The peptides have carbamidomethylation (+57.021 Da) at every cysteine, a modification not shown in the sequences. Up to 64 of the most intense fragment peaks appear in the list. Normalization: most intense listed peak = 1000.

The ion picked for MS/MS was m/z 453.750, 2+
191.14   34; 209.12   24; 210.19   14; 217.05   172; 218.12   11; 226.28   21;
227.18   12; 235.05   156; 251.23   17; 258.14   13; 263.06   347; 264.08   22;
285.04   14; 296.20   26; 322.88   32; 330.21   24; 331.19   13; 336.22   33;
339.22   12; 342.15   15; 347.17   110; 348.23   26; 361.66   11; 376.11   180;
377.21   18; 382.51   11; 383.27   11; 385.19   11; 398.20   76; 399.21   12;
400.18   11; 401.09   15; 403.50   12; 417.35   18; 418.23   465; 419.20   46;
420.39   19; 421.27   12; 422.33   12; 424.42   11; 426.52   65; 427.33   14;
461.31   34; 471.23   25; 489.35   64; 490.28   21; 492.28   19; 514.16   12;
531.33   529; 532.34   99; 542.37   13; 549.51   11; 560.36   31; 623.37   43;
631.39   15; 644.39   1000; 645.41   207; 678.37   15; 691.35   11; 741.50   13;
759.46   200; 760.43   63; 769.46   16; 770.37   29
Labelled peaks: 347.17 -> y3, 418.23 -> y4, 531.33 -> y5, 644.39 -> y6, 322.88 -> y6(2+), 759.46 -> y7, 263.06 -> b2, 376.11 -> b3, 489.35 -> b4, 560.36 -> b5, 760.43 -> b7, 330.21 -> y3-NH3, 471.23 -> b4-H2O, 235.05 -> a2, 461.31 -> a4, 377.21 -> b3 M+1, 419.20 -> y4 M+1, 490.28 -> b4 M+1, 532.34 -> y5 M+1, 645.41 -> y6 M+1
Interpretation: FDLLAAEK
Assignment confidence: very high
Other candidates: nothing close
Modified residues: none; Chemical formula: C42H67N9O13; Explained intensity: 79%; Bond coverage: 6 of 7; From protein: Ribonucleoside-diphosphate reductase (nrdE, Q601P3); Position in protein: 37-44; Species: Mesomycoplasma hyopneumoniae; Observed mass: 905.485 Da

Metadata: The study's record names Mesomycoplasma hyopneumoniae 232 and Mycoplasma feriruminatoris. Conditions of this sample: strain: 232; material: cells; medium: Hayflick medium without glucose with 0.5% sodium pyruvate; time: 48 h growth. Protease used: trypsin. MS instrument: LTQ Orbitrap Velos | fragmentation: CID. Fragment m/z values are accurate only to about 0.5.